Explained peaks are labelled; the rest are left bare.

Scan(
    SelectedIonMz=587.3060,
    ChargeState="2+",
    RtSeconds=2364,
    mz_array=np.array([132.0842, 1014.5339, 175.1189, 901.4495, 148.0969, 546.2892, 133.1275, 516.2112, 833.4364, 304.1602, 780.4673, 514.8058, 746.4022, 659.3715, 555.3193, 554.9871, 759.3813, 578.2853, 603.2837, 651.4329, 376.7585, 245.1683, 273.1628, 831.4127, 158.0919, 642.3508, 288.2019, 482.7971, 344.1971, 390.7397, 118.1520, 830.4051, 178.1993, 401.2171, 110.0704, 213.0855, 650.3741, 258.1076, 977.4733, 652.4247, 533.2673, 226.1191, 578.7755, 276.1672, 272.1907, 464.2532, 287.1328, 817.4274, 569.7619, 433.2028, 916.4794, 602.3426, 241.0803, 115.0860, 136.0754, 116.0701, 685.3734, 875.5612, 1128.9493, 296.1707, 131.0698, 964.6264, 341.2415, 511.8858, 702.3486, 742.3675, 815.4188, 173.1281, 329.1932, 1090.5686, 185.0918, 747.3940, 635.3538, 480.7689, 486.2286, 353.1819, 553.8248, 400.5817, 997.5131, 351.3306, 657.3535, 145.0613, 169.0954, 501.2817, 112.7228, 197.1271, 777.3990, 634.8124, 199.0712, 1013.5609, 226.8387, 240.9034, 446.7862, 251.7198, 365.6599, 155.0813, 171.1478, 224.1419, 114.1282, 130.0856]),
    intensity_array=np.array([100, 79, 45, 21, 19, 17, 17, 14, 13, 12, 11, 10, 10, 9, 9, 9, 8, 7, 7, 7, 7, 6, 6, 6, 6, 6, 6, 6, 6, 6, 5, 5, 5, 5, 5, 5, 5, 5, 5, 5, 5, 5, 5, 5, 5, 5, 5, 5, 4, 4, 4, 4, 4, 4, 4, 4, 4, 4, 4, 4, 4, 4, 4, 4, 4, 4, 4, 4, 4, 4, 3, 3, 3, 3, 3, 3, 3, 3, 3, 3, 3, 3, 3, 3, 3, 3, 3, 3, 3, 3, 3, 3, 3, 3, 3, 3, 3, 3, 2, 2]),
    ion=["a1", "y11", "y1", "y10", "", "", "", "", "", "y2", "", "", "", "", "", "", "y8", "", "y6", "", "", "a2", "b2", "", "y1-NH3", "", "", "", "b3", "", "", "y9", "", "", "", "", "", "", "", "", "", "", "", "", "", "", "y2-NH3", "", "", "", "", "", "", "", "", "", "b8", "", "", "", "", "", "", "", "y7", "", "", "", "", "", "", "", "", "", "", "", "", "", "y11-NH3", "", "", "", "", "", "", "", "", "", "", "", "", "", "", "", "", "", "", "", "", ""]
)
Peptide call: [Dimethyl]-MLAAGVGGQGER
Est. probability: 90%
Formula: C48H84N16O16S
Intensity explained: 42%
Cleavages seen: 9 of 11
Neutral mass: 1172.597 Da
Order not shown by the fragments: Q9-G10

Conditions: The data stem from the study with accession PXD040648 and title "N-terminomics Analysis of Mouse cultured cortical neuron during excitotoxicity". This one is from Mus musculus. Conditions of this sample: strain: C57BL/6; material: primary cortical neurons (embryonic, 7 days in vitro); medium: neurobasal medium with B27; extract: N-terminal peptide enrichment (TAILS); fraction: fraction 1. Digestion protease: trypsin. Instrument = LTQ Orbitrap; fragmentation = HCD.